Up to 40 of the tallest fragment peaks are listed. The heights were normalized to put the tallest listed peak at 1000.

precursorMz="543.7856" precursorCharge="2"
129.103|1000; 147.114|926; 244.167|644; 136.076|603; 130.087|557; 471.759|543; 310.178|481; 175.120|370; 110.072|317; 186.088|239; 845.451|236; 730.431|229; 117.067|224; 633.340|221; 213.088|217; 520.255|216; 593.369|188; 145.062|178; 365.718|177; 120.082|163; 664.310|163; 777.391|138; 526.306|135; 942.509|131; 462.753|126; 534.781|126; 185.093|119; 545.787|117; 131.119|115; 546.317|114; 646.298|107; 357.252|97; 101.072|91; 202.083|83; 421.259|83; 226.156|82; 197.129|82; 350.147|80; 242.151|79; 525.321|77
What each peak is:
mz,ion
147.114,y1 +K
310.178,y2 +Y
593.369,y5 +GLI
730.431,y6 +H
365.718,y6++
845.451,y7 +D
942.509,y8 +P
471.759,y8++
145.062,b2 +GS
664.310,b7
777.391,b8 +I
129.103,y1-H2O
130.087,y1-NH3
462.753,y8-H2O++
646.298,b7-H2O
117.067,a2
534.781,precursor-H2O++
185.093,int(SP)
213.088,int(PD)
350.147,int(PDH)
421.259,int(HGLI)
520.255,int(PDHGL)
633.340,int(PDHGLI)
110.072,imm(H)
136.076,imm(Y)
Proposed sequence: GSPDHGLIYK
Estimated confidence: 99%
Modifications: none | Molecular formula: C49H75N13O15 | Bond coverage: 7 of 9 | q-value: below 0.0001 | Source protein: Type I HSP40 co-chaperone (CAALFM_C500350CA, Q5A4Z2) | Taxon: Candida albicans | Order not fixed by the main ion series: G1-S2, G6-L7

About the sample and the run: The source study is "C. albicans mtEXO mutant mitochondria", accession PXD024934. Sample from Candida albicans. The sample: material: isolated mitochondria; extract: FASP trypsin digest. The protease used was trypsin. MS instrument: LTQ Orbitrap Elite | fragmentation: HCD.